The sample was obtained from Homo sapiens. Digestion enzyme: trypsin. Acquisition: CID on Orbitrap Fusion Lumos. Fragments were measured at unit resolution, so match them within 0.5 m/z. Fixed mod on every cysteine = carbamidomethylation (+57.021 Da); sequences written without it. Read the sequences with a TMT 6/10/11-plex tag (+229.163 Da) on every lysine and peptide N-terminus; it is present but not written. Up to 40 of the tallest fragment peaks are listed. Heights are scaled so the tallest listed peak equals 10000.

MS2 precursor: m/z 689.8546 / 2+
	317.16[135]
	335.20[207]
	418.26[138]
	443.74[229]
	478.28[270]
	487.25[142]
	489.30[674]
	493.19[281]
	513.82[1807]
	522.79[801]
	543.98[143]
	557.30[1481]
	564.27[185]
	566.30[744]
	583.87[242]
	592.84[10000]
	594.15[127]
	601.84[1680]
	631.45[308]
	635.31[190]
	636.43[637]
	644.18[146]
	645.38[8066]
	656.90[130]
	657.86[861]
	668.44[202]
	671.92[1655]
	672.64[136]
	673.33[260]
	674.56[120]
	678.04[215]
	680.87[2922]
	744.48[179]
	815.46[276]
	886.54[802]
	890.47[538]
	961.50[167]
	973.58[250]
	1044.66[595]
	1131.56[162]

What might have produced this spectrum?
1. STAPSAAASASASA [99%]

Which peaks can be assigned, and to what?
{"335.20": "y4", "418.26": "b2", "489.30": "b3", "493.19": "y6", "645.38": "a5", "673.33": "b5", "680.87": "p-H2O++", "744.48": "b6", "815.46": "b7", "886.54": "b8", "890.47": "y11", "973.58": "b9", "1044.66": "b10"}

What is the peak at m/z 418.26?
m/z 418.26 represents b2, namely the first 2 residues (ST), charge 1+.

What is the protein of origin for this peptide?
Transcription intermediary factor 1-beta (TRIM28, Q13263), residues 33 to 46.

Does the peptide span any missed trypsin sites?
No site was missed.